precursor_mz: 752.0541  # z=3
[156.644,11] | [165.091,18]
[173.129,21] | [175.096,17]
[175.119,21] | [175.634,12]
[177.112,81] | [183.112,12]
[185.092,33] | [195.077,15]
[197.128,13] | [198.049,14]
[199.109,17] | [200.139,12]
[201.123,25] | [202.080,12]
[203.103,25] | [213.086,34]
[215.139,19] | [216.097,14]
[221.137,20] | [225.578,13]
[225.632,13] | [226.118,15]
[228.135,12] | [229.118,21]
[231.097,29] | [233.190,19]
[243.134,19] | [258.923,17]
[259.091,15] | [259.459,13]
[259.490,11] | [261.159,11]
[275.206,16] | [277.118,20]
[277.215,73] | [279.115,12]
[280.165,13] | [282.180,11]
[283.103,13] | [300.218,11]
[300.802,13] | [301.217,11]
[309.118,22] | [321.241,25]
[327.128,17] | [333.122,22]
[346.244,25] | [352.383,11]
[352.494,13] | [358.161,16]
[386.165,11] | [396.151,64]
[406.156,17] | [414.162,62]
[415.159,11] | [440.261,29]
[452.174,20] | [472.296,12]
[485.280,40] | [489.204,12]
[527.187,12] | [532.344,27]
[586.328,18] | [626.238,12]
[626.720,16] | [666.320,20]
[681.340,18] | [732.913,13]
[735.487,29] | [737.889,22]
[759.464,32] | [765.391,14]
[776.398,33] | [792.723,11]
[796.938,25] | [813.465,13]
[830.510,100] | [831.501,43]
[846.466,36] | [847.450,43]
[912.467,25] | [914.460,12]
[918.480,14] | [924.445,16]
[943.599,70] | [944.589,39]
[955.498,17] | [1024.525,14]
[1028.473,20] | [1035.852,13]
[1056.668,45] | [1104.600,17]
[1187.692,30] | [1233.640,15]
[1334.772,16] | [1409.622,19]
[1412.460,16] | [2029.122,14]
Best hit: ETNSMVEEFMLLANISVAKK
Reliability: 99%
Theoretical neutral mass: 2253.1385 Da; Mass error: +0.9 ppm; Explained intensity: 31%; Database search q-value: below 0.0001; From protein: Exosome complex exonuclease RRP44 (DIS3, Q9Y2L1); Position in protein: 658-677; Protein's organism: Homo sapiens; Order taken from the database: E1-T2, S4-M5, N14-I15, S16-V17
Peak labels:
- 203.103: a2
- 213.086: b2-18
- 231.097: b2
- 275.206: y2
- 327.128: b3-18
- 333.122: int NSM
- 346.244: y3
- 358.161: int VEE
- 406.156: int EEF
- 414.162: b4-18
- 472.296: y9^2+
- 532.344: y5
- 759.464: y7
- 796.938: y14^2+
- 813.465: y8-17
- 830.510: y8
- 846.466: y15^2+
- 943.599: y9
- 955.498: y17^2+
- 1056.668: y10
- 1187.692: y11
- 1334.772: y12

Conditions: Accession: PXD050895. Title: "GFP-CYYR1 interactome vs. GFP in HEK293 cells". The sample analysed here came from Homo sapiens. The study asks which proteins interact with the previously uncharacterised protein CYYR1. HEK293 cells were transfected with GFP-CYYR1 or GFP alone, and lysates were purified on GFP-Trap resin and compared by label-free quantitative proteomics, with five biological replicates per condition. Recorded for this sample: strain: HEK293; material: cell lysate; extract: GFP-Trap affinity pull-down. Proteolysis was carried out with trypsin. Instrument: Q Exactive HF-X, HCD.